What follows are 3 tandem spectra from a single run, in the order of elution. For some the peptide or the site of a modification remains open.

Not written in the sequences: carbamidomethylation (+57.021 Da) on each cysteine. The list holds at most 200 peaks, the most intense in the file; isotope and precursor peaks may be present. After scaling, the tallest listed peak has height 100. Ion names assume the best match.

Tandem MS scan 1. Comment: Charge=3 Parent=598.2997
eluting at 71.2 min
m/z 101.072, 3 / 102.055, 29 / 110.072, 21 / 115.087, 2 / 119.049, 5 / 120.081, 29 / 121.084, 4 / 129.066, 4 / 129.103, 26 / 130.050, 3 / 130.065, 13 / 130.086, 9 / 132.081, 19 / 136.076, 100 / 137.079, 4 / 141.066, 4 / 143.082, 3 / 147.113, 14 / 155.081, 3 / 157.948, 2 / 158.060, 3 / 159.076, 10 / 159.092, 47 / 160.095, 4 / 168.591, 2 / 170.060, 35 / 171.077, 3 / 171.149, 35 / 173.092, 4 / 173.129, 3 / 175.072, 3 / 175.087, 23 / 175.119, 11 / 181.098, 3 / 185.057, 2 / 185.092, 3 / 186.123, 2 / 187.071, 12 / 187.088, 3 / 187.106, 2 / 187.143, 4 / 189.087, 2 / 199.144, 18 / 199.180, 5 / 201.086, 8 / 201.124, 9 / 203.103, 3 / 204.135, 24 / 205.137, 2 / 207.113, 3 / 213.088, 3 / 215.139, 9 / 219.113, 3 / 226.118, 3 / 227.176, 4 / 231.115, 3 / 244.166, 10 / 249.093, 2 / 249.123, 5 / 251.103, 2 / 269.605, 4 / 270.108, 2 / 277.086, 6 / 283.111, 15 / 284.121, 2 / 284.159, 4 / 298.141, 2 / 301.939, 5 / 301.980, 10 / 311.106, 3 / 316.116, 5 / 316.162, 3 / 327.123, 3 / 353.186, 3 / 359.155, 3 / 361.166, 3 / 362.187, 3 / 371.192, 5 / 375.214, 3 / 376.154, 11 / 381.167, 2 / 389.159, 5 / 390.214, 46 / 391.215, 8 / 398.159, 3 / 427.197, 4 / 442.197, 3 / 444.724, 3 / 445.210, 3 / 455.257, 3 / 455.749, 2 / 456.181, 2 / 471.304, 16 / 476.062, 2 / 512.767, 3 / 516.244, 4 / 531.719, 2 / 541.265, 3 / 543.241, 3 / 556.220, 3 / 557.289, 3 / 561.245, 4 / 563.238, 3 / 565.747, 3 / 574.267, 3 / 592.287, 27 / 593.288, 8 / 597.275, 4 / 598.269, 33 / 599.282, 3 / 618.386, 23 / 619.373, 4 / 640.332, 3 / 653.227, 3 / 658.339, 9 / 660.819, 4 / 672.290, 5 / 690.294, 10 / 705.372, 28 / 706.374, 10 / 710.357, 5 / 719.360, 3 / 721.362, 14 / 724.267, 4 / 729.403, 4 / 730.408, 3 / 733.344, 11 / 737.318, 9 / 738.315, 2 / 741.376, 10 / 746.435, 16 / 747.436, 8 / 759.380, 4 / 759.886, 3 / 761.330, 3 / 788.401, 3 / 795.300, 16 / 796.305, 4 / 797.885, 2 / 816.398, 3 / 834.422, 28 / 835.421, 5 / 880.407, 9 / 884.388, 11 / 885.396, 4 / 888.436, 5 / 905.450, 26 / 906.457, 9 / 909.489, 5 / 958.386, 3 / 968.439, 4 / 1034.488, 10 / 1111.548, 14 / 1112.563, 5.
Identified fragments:
| m/z | ion |
|---|---|
| 102.055 | Imm-E |
| 129.103 | y1-18 |
| 130.086 | y1-17 |
| 147.113 | y1 |
| 159.092 | Imm-W |
| 160.095 | Imm-W 13C |
| 171.149 | a2 |
| 186.123 | y2-18 |
| 187.106 | y2-17 |
| 199.144 | b2 |
| 204.135 | y2 |
| 205.137 | y2 13C |
| 353.186 | y5^2+ |
| 359.155 | int KDD |
| 371.192 | b7-18^2+ |
| 390.214 | y3 |
| 391.215 | y3 13C |
| 427.197 | int ELW(ox)-18 |
| 444.724 | b8^2+ |
| 445.210 | int ELW(ox) |
| 516.244 | int AELW(ox) |
| 557.289 | b5 |
| 592.287 | y4 |
| 593.288 | y4 13C |
| 640.332 | b6-18 |
| 658.339 | b6 |
| 705.372 | y5 |
| 706.374 | y5 13C |
| 741.376 | b7-18 |
| 759.380 | b7 |
| 797.885 | y13^2+ |
| 816.398 | y6-18 |
| 834.422 | y6 |
| 835.421 | y6 13C |
| 888.436 | b8 |
| 905.450 | y7 |
| 906.457 | y7 13C |
| 1034.488 | y8 |
Peptide matches:
1) VVKDDTTEAELW(ox)WGK 0.75

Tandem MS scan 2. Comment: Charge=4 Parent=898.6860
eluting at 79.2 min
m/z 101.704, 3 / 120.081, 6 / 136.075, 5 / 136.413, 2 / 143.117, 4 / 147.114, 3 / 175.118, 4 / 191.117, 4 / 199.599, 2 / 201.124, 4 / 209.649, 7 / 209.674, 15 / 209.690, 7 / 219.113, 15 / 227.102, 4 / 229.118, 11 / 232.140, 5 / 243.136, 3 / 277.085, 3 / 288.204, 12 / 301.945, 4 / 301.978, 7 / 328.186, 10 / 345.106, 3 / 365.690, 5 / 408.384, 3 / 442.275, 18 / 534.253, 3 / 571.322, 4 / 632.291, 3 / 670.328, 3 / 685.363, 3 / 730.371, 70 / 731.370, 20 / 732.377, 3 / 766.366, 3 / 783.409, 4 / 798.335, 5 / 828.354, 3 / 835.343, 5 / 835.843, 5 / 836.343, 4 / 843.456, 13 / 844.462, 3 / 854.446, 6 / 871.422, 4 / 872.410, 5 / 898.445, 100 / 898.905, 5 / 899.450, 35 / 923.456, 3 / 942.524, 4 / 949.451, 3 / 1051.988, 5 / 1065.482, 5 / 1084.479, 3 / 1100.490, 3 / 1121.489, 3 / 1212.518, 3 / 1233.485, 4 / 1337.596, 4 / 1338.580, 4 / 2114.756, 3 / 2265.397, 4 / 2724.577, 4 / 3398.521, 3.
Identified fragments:
| m/z | ion |
|---|---|
| 120.081 | b2-17^2+ |
| 175.118 | y1 |
| 288.204 | y2 |
| 365.690 | y6^2+ |
| 670.328 | b6 |
| 730.371 | y6 |
| 731.370 | y6 13C |
| 732.377 | y6 13C2 |
| 783.409 | b7 |
| 843.456 | y7 |
| 844.462 | y7 13C |
| 854.446 | b8 |
| 942.524 | y8 |
| 1051.988 | y19-18^2+ |
Peptide matches:
1) RVENGNIASISDTLGTDKDDPSSEM(ox)VIPETDLR with an M+1 precursor 0.90
Modifications: oxidation on M25 | Theoretical neutral mass: 3589.7054 Da | Bond coverage: 8 of 32 | Organism: Arabidopsis thaliana | Stretches of unproven order: R1-N6, S9-M25, P28-D31

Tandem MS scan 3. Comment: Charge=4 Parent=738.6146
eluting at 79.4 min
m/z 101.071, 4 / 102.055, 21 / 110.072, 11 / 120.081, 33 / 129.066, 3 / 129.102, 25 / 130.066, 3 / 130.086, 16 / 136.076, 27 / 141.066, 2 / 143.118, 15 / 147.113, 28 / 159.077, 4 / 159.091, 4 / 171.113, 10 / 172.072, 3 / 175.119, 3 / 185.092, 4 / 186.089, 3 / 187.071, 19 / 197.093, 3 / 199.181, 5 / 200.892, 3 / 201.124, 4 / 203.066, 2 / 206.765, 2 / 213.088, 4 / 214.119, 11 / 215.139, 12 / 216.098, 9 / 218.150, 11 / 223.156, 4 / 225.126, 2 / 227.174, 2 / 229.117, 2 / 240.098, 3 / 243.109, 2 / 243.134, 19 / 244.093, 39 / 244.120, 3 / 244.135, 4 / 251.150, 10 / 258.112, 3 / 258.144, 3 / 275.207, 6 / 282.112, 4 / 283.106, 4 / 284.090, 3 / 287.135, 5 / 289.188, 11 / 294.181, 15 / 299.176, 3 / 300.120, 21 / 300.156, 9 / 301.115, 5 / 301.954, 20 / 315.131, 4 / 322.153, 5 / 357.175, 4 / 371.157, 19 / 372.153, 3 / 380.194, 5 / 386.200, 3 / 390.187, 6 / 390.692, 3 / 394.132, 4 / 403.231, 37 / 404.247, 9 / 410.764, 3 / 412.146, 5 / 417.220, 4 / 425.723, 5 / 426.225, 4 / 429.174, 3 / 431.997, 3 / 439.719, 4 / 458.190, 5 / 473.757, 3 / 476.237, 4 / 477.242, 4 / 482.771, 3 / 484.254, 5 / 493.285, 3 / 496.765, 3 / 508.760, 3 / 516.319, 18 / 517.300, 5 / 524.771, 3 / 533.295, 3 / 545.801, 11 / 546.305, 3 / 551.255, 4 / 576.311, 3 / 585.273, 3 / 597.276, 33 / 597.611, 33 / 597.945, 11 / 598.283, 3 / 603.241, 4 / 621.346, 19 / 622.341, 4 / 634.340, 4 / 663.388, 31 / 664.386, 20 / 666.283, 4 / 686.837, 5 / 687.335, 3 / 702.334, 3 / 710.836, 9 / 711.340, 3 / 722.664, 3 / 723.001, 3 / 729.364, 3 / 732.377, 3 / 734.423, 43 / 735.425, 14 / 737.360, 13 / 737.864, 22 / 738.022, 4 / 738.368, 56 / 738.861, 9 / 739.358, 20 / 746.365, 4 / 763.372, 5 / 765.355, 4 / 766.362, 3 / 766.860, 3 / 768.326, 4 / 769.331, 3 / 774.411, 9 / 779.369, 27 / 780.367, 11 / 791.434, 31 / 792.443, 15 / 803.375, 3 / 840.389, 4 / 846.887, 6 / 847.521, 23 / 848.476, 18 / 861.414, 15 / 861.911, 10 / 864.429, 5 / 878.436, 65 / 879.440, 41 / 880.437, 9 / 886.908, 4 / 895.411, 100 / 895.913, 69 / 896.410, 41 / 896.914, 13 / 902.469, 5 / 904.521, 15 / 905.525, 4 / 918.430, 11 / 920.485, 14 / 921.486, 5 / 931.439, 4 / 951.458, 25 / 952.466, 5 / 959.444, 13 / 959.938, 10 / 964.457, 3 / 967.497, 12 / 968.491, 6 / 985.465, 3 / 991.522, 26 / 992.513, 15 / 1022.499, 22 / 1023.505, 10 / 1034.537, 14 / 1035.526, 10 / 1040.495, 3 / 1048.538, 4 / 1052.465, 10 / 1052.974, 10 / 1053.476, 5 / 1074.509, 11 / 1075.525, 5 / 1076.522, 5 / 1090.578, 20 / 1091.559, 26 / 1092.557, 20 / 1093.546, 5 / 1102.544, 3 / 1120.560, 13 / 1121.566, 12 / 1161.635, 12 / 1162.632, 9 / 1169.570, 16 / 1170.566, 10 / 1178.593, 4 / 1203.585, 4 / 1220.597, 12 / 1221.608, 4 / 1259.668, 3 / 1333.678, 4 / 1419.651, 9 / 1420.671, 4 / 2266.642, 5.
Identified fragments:
| m/z | ion |
|---|---|
| 101.071 | Imm-Q |
| 102.055 | Imm-E |
| 110.072 | Imm-H |
| 120.081 | Imm-F |
| 129.102 | y1-18 |
| 130.086 | y1-17 |
| 136.076 | Imm-Y |
| 147.113 | y1 |
| 215.139 | a2 |
| 225.126 | b2-18 |
| 243.134 | b2 |
| 244.093 | int GEG |
| 244.135 | b2 13C |
| 258.144 | y4-18^2+ |
| 275.207 | y2 |
| 300.120 | int PSD |
| 300.156 | int LGE |
| 315.131 | int GEGA |
| 357.175 | int LGEG |
| 371.157 | int APSD |
| 380.194 | b3 |
| 404.247 | y3 |
| 458.190 | int PSDAS |
| 476.237 | y8^2+ |
| 493.285 | b4 |
| 533.295 | y4 |
| 545.801 | b10^2+ |
| 546.305 | b10^2+ 13C |
| 597.276 | y16^3+ |
| 597.611 | y16^3+ 13C |
| 597.945 | y16^3+ 13C2 |
| 598.283 | y16^3+ 13C3 |
| 621.346 | b5 |
| 634.340 | y5 |
| 734.423 | b6 |
| 735.425 | b6 13C |
| 746.365 | y6-17 |
| 763.372 | y6 |
| 803.375 | y14^2+ |
| 846.887 | y15^2+ |
| 864.429 | y7 |
| 886.908 | y16-17^2+ |
| 895.411 | y16^2+ |
| 895.913 | y16^2+ 13C |
| 896.410 | y16^2+ 13C2 |
| 896.914 | y16^2+ 13C3 |
| 904.521 | b8 |
| 905.525 | b8 13C |
| 951.458 | y8 |
| 952.466 | y8 13C |
| 959.444 | y18^2+ |
| 959.938 | y18^2+ 13C |
| 1022.499 | y9 |
| 1023.505 | y9 13C |
| 1052.465 | y20^2+ |
| 1052.974 | y20^2+ 13C |
| 1053.476 | y20^2+ 13C2 |
| 1090.578 | b10 |
| 1161.635 | b11 |
| 1162.632 | b11 13C |
| 1169.570 | y10 |
| 1170.566 | y10 13C |
| 1220.597 | y23-18^2+ |
| 1419.651 | y12 |
Peptide matches:
1) IEHLQLLGEGAPSDASYFASTETEEKK with an M+1 precursor 0.99
Modifications: none | Theoretical neutral mass: 2949.4244 Da | Bond coverage: 23 of 26 | Stretches of unproven order: I1-E2, D14-A15, S16-Y17

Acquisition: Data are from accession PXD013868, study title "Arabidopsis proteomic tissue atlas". Source organism: Arabidopsis thaliana. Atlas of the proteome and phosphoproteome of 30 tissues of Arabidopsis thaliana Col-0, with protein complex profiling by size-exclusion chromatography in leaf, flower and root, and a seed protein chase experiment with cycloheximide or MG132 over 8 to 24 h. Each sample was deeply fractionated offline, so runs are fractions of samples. Conditions of this sample: strain: Columbia-0; genotype: wild type. Enzyme used for proteolysis: trypsin. Acquisition: HCD on Q Exactive HF.